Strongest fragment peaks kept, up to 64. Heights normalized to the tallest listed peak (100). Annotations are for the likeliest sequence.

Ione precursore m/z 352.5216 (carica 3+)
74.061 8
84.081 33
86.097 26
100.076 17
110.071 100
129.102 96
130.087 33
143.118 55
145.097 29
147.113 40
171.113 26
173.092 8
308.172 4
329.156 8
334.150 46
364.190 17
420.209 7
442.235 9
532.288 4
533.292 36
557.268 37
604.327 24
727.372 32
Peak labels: 74.06: y1(2+), 84.08: immonium K-NH3, 86.10: immonium L/I, 110.07: immonium H, 129.10: y1-H2O, 130.09: y1-NH3, 143.12: int. GL-CO, 145.10: a2, 147.11: y1, 171.11: int. GL, 173.09: b2, 308.17: int. GLH, 364.19: y7(2+), 420.21: y4, 442.24: y9(2+), 557.27: y5, 727.37: y7
ID: ATGVGLHSGEK (prob. 0.99)
Modifications: none
Elemental formula: C44H74N14O16
Theoretical neutral mass: 1054.5407 Da
Mass error: +2.1 ppm
Protein match: UDP-3-O-acyl-N-acetylglucosamine deacetylase (lpxC, Q88N71)
Location: 13-23
Neutral mass: 1054.543 Da
Order not shown by the fragments: A1-T2, G3-V4, G5-L6, S8-E10

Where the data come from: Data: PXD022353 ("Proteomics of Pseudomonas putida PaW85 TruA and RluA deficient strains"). Origin (species): Pseudomonas putida KT2440. Recorded for this sample: strain: PaW85 (KT2440 isogenic); material: whole cells; genotype: rluA deletion; medium: M9 glucose + casamino acids; time: mid-log phase. enzyme=trypsin. The data come from LTQ Orbitrap XL.